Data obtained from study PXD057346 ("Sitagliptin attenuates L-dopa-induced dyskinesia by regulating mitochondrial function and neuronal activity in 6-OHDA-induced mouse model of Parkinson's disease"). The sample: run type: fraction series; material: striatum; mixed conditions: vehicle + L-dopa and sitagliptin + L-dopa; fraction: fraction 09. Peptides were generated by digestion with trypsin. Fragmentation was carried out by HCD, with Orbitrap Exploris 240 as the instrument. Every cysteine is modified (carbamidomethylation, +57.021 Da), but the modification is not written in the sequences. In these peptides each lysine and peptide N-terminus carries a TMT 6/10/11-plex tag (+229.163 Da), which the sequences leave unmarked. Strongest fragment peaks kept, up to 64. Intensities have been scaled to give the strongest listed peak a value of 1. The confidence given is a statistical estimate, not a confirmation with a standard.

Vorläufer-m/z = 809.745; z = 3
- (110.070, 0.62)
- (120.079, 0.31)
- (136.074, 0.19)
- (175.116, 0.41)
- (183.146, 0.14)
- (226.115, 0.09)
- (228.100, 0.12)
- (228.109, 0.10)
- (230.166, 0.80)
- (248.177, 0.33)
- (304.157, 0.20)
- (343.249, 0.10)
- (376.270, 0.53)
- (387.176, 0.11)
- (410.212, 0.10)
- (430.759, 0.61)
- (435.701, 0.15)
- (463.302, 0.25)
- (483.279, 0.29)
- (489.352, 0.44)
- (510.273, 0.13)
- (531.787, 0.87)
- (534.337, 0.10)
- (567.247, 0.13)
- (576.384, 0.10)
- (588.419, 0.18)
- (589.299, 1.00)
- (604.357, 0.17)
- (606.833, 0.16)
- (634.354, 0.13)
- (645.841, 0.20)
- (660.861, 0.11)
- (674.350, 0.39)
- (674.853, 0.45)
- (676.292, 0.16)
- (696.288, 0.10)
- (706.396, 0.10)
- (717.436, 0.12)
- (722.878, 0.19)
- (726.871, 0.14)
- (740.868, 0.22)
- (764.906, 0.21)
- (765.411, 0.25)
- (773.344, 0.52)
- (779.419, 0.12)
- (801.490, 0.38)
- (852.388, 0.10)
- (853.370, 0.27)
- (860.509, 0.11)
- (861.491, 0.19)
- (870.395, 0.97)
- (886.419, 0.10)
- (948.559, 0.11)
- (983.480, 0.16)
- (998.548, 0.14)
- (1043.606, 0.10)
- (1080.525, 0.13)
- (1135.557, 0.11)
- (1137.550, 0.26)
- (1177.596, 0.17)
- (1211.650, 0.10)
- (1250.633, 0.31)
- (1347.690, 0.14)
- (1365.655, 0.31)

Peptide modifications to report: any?
Yes, it carries deamidation on N6.

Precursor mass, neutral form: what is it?
2426.213 Da = 3 × (m/z − 1.00728).

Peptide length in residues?
Residues: 18.

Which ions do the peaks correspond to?
175.12 [y1] | 304.16 [y2] | 676.29 [y5] | 773.34 [y6] | 387.18 [y6++] | 870.40 [y7] | 435.70 [y7++] | 983.48 [y8] | 1080.53 [y9] | 1137.55 [y10] | 1250.63 [y11] | 1365.66 [y12] | 860.51 [b4] | 430.76 [b4++] | 531.79 [b6++] | 1177.60 [b7] | 589.30 [b7++] | 645.84 [b8++] | 1347.69 [b9] | 674.35 [b9++] | 722.88 [b10++] | 779.42 [b11++] | 852.39 [y7-H2O] | 853.37 [y7-NH3] | 567.25 [PPGWE internal] | 696.29 [PPGWEE internal] | 230.17 [intact tag] | 674.85 [b9++ 13C]

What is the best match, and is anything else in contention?
GKTDSN[+0.9840]DLGPLPPGWEER
Confidence in the match: confident, 98%

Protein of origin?
E3 ubiquitin-protein ligase NEDD4 (Nedd4, P46935), residues 452 to 469.